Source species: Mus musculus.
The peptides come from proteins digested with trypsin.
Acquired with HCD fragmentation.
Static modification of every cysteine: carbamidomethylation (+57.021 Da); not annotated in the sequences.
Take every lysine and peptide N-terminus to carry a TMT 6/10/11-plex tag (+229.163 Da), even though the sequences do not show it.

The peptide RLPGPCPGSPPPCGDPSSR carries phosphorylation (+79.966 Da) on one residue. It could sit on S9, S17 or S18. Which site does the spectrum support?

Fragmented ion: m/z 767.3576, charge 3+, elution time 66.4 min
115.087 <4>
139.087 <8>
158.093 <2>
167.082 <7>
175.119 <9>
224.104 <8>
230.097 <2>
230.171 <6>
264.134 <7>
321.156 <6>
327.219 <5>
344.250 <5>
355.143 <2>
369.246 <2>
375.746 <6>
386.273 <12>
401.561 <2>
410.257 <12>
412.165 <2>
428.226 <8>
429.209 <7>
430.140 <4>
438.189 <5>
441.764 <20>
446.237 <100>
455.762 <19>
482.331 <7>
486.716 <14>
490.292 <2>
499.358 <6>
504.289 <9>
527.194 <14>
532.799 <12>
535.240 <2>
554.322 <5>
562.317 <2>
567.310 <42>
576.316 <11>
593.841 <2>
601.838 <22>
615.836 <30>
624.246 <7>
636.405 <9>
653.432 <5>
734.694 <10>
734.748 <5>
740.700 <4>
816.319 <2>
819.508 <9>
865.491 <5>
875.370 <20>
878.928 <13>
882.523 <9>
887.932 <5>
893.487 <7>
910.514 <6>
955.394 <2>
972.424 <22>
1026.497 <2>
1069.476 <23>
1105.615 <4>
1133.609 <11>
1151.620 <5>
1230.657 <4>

It sits on S9: RLPGPCPGS[Phospho]PPPCGDPSSR. What is seen for y4 at 446.237, y9 at 972.424 and y10 at 1069.476 fits S9 and does not fit S17. It is S9, and not S18, that fits y4 at 446.237, y9 at 972.424 and y10 at 1069.476.

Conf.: 0.99
Fragment matches:
- y1, 175.119
- y4, 446.237
- y8, 875.370
- y8^2, 438.189
- y9, 972.424
- y9^2, 486.716
- y10, 1069.476
- y10^2, 535.240
- b1, 386.273
- b2, 499.358
- b4, 653.432
- b4^2, 327.219
- b5^2, 375.746
- b6, 910.514
- b6^2, 455.762
- b7^2, 504.289
- b8^2, 532.799
- y1-NH3, 158.093
- y4-H2O, 428.226
- y4-NH3, 429.209
- y9-NH3, 955.394
- b2-NH3, 482.331
- b4-NH3, 636.405
- b6-NH3, 893.487
- b9-H3PO4, 1133.609
- b9-H3PO4^2, 567.310
- b10-H3PO4, 1230.657
- b10-H3PO4^2, 615.836
- b15-H3PO4^2, 878.928
- a6, 882.523
- parent-H3PO4^3, 734.694
- PCP internal, 355.143
- PGPC internal, 412.165
- PCGD internal, 430.140
- PPCGD internal, 527.194
- PPPCGD internal, 624.246
- cleaved tag, 230.171